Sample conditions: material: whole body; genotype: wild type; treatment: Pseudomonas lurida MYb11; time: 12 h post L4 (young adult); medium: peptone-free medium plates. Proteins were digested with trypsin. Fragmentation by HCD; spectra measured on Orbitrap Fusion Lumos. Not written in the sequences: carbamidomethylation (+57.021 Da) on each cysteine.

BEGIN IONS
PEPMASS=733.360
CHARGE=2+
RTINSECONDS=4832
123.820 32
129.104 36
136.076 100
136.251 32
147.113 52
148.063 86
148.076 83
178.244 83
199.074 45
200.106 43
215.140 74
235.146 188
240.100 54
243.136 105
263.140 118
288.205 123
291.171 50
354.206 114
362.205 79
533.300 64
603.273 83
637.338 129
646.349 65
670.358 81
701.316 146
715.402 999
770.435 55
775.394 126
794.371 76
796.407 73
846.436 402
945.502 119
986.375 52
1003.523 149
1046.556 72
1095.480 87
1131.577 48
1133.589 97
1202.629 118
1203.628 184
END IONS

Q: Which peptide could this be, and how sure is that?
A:
1. GSTSSTVAEAATDLR - near certain, 99%

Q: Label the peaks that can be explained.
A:
y2 288.205
y6 646.349
y7 775.394
y8 846.436
y9 945.502
y10 1046.556
y11 1133.589
Apparently also in the isolation window: YVAQSFVHGESLK (2+), giving y1 147.113, b2 263.140, y6 670.358, y9 1003.523, y10 1131.577, y11 1202.629